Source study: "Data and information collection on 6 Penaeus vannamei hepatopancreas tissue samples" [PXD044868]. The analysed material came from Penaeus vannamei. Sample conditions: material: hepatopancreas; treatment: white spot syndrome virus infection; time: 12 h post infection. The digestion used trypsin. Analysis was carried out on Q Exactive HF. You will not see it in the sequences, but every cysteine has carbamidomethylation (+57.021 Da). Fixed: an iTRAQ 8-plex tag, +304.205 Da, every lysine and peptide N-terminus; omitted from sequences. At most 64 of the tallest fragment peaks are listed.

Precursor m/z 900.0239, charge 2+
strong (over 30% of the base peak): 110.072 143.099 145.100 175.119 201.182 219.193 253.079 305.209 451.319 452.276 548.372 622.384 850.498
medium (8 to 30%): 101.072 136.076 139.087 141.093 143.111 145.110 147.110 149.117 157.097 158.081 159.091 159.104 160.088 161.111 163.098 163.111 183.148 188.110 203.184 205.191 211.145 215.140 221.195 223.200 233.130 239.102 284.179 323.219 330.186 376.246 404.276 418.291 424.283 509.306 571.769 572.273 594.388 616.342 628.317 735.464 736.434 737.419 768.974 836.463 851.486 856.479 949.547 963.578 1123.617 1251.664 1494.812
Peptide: FGLLDICQPK, firm, 99%
Monoisotopic mass: 1798.0273 Da
Share of listed intensity explained: 29%
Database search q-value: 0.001
Taxon: Penaeus vannamei
Precursor neutral mass: 1798.033 Da
Residues the ladder does not order: none
Marked peaks: 101.072 = imm. Q | 424.283 = a1 | 451.319 = y1 | 452.276 = b1 | 509.306 = b2 | 548.372 = y2 | 594.388 = a3 | 622.384 = b3 | 735.464 = b4 | 836.463 = y4 | 850.498 = b5 | 949.547 = y5 | 963.578 = b6 | 1123.617 = b7 | 1251.664 = b8